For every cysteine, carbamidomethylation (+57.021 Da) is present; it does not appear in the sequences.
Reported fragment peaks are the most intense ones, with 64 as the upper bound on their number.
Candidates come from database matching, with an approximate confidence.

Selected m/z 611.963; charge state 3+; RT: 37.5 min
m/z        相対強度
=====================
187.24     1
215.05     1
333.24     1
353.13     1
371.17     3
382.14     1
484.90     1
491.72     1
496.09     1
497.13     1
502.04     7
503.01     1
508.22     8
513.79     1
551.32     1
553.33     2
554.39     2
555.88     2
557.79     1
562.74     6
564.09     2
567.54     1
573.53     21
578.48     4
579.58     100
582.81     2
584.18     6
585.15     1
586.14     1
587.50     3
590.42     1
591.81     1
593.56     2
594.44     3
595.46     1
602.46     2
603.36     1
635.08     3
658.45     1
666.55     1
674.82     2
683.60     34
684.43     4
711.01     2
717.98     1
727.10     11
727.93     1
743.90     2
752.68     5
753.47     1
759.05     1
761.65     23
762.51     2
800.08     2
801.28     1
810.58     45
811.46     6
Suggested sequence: TLSS(ph)PTGTETNPPKAPR, low; or TLS(ph)SPTGTETNPPKAPR, low
Same sequence; the site is what is uncertain.
Protein match: Cordon-bleu protein-like 1 (Cobll1, Q3UMF0)
Protein's organism: Mus musculus
Measured neutral mass: 1832.867 Da
Peak annotations for the leading candidate:
371.17 → b4-H3PO4
508.22 → y15-H3PO4^3
555.88 → y10^2
578.48 → y16^3
579.58 → parent-H3PO4^3
584.18 → y11^2
635.08 → y12^2
683.60 → y13^2
761.65 → y15-H3PO4^2
810.58 → y15^2

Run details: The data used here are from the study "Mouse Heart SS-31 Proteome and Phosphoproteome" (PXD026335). The sample derives from Mus musculus. Sample details: material: heart; extract: phosphopeptide enrichment (Fe-IMAC); method: LTQ Orbitrap Velos, CID ion trap MS/MS. Peptides were generated by digestion with trypsin. The data were collected using CID fragmentation. Low-resolution MS/MS; allow 0.5 m/z on fragment masses.